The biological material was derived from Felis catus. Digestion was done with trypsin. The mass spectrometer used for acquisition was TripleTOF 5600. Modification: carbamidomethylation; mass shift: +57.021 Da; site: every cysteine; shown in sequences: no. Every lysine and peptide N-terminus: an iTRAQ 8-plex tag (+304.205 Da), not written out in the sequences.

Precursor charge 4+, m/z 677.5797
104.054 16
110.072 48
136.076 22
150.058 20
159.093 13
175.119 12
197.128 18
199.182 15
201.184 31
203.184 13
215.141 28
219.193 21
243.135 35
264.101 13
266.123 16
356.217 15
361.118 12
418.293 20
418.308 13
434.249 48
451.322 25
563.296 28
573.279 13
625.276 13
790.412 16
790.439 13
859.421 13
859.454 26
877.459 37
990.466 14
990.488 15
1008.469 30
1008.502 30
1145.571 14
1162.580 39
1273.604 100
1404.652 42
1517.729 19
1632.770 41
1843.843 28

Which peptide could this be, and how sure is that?
EENLSMHQMLDQTLLELNNM (0.99)

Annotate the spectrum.
104.054 imm(M); 110.072 imm(H); 150.058 y1; 197.128 internal TL-H2O; 215.141 internal TL; 243.135 internal LE; 264.101 y2; 266.123 internal HQ; 356.217 internal LLE; 361.118 y3-NH3; 434.249 b1; 563.296 b2; 573.279 b7++; 790.412 b4; 859.454 b5-H2O; 877.459 b5; 990.488 b6-H2O; 1008.502 b6; 1145.571 b7; 1273.604 b8; 1404.652 b9; 1517.729 b10; 1632.770 b11; 1843.843 b13-H2O

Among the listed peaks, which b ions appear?
b1, b2, b4, b5, b6, b7, b8, b9, b10 and b11.

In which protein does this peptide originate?
Tropomyosin 1 (TPM1, A0ABI7YX75), residues 307 to 326.